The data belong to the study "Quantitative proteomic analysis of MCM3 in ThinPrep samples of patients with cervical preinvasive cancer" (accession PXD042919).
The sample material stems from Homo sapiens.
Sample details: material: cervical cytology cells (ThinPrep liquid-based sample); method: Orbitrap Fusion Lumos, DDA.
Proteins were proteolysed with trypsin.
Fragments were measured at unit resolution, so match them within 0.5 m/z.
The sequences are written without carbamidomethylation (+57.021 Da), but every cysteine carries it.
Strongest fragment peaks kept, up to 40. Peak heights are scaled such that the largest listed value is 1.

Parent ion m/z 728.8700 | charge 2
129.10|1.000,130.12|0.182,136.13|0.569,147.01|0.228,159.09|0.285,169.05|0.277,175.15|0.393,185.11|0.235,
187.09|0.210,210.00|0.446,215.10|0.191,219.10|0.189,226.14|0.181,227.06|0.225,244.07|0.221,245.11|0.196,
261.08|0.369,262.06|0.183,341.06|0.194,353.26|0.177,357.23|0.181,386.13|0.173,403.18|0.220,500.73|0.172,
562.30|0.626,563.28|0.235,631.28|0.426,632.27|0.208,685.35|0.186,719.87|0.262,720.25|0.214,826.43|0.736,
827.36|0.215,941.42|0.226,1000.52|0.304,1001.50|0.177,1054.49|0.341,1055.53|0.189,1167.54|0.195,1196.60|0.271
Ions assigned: y1 +R = 175.15, y7 = 826.43, y8 +D = 941.42, y9 +I = 1054.49, b3 +VFR = 403.18, b5 +ID = 631.28, y2-H2O = 244.07, b3-NH3 = 386.13, b6-NH3 = 685.35, a2 = 219.10, precursor-H2O²⁺ = 719.87, imm(Y) = 136.13, b5 iso1 = 632.27, y7 iso1 = 827.36, y9 iso1 = 1055.53
Possible peptides:
1. VFRIDAYMAQSR - fairly high, 90%
Intensity explained: 40%; Backbone bonds with an ion: 4 of 11; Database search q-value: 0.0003; From protein: Band 3 anion transport protein (SLC4A1, P02730); Position in protein: 293-304; Protein's organism: Homo sapiens; Observed mass: 1455.725 Da; Stretches of unproven order: V1-R3, A6-S11